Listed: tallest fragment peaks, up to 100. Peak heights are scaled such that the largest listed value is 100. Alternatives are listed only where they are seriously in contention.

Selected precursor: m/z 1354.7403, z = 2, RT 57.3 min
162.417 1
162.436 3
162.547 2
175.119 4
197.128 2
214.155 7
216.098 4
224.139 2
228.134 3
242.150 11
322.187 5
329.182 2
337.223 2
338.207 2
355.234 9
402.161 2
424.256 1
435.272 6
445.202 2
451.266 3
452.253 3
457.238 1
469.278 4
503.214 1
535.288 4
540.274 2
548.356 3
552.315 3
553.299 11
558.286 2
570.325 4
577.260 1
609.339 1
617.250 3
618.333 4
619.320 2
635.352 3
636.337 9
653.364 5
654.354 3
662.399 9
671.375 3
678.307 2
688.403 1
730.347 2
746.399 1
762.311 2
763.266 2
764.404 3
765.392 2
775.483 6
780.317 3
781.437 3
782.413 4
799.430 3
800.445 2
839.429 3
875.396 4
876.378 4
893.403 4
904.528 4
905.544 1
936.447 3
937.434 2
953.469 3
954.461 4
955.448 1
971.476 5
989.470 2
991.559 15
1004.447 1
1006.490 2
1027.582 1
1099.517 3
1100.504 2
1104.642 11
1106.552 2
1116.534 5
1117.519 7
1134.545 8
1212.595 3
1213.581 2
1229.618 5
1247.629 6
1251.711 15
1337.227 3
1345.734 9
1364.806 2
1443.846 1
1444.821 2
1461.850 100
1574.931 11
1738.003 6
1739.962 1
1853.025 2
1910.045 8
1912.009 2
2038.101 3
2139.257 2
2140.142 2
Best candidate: QLINTTQGDYIPIFLSEINLLFR [confident]
Modified residues: none
Formula: C126H198N30O36
Theoretical neutral mass: 2707.4585 Da
Matched intensity: 76%
Backbone bonds with an ion: 21 of 22
Protein: Acetyl-CoA hydrolase/transferase (Celly_2056, F0REA3)
Location: 80-102
Protein's organism: Cellulophaga lytica
Measured neutral mass: 2707.466 Da
Residues whose order the peaks leave open: Q1-L2
Identified fragments: 175.119 = y1, 322.187 = y2, 435.272 = y3, 548.356 = y4, 662.399 = y5, 775.483 = y6, 904.528 = y7, 991.559 = y8, 1104.642 = y9, 1251.711 = y10, 1364.806 = y11, 1461.850 = y12, 1574.931 = y13, 1738.003 = y14, 1853.025 = y15, 1910.045 = y16, 2038.101 = y17, 242.150 = b2, 355.234 = b3, 469.278 = b4, 570.325 = b5, 671.375 = b6, 799.430 = b7, 971.476 = b9, 1134.545 = b10, 1247.629 = b11, 1443.846 = y12-H2O, 1444.821 = y12-NH3, 224.139 = b2-H2O, 337.223 = b3-H2O, 338.207 = b3-NH3, 451.266 = b4-H2O, 452.253 = b4-NH3, 552.315 = b5-H2O, 553.299 = b5-NH3, 653.364 = b6-H2O, 782.413 = b7-NH3, 839.429 = b8-NH3, 953.469 = b9-H2O, 954.461 = b9-NH3, 1116.534 = b10-H2O, 1117.519 = b10-NH3, 1229.618 = b11-H2O, 214.155 = a2, 1106.552 = a10, 1345.734 = prec-H2O²⁺, 216.098 = NT internal, 228.134 = IN internal, 329.182 = INT internal, 402.161 = TQGD internal, 445.202 = NTTQ internal

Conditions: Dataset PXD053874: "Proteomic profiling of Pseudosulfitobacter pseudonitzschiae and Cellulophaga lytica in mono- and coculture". Species in the dataset: Cellulophaga lytica and Pseudosulfitobacter pseudonitzschiae. The sample was digested using trypsin. Mass spectrometer Orbitrap Exploris 480, fragmentation HCD.